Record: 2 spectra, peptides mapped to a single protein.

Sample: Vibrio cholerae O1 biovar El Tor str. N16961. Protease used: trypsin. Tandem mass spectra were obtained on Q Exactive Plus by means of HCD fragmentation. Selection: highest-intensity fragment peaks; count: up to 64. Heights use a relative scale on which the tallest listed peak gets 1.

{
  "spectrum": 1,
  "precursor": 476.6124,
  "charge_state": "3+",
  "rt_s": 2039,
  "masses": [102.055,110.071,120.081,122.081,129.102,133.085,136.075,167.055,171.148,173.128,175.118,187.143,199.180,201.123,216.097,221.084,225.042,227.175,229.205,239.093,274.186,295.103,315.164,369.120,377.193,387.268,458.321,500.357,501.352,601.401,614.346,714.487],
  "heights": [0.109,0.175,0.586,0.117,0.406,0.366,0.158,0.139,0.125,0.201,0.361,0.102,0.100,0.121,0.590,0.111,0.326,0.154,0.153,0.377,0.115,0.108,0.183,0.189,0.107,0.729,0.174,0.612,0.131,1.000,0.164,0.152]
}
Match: TNVVDGQLTIIVR (prob. 99%)
What each peak is:
601.401 y5
387.268 y3
500.357 y4
216.097 b2
175.118 y1
315.164 b3
227.175 internal II
714.487 y6
274.186 y2
199.180 internal II-CO

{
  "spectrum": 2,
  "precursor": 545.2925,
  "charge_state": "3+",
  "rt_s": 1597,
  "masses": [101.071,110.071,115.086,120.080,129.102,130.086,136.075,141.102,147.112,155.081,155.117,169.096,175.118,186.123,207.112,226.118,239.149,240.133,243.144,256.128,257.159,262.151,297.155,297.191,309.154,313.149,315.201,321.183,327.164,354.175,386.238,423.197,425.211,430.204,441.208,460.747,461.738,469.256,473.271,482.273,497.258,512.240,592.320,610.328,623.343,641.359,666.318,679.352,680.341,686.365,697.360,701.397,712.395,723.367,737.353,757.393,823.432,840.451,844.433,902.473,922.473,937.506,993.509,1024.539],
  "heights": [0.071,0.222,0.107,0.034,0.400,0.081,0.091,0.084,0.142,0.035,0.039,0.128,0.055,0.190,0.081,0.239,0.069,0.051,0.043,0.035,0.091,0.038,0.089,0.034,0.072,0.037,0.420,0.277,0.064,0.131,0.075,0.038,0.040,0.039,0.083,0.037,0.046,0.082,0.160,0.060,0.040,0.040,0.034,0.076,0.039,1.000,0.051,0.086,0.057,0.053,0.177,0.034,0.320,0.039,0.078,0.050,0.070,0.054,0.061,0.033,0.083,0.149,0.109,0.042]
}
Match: GKAPGAQSPQAPASAPAK (prob. 99%)
What each peak is:
641.359 y7
315.201 y3
129.102 y1-H2O
712.395 y8
321.183 y7++
226.118 internal PQ
186.123 b2
697.360 b8
473.271 y5
937.506 y10
147.112 y1
354.175 internal PGAQ
169.096 b2-NH3
993.509 b11
257.159 b3
297.155 b7-NH3++
679.352 b8-H2O
922.473 b10
441.208 internal QSPQ
469.256 y10++
130.086 y1-NH3
610.328 b7
386.238 y4
101.071 immonium Q
823.432 y9-NH3
239.149 b3-H2O
327.164 internal APAS
482.273 b6
840.451 y9
240.133 b3-NH3
461.738 b10++
1024.539 y11
497.258 b11++
623.343 y7-H2O
460.747 y10-NH3++
313.149 internal QSP
155.081 internal PG
256.128 internal PAS
297.191 y3-H2O
592.320 b7-H2O
120.080 b3-H2O++

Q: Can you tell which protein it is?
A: Chemotaxis protein CheA (VC_2063, Q9KQD7).

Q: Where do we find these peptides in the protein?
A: GKAPGAQSPQAPASAPAK (206-223), TNVVDGQLTIIVR (676-688).

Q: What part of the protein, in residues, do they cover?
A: Residue count: 31 covered of 785 total (4%).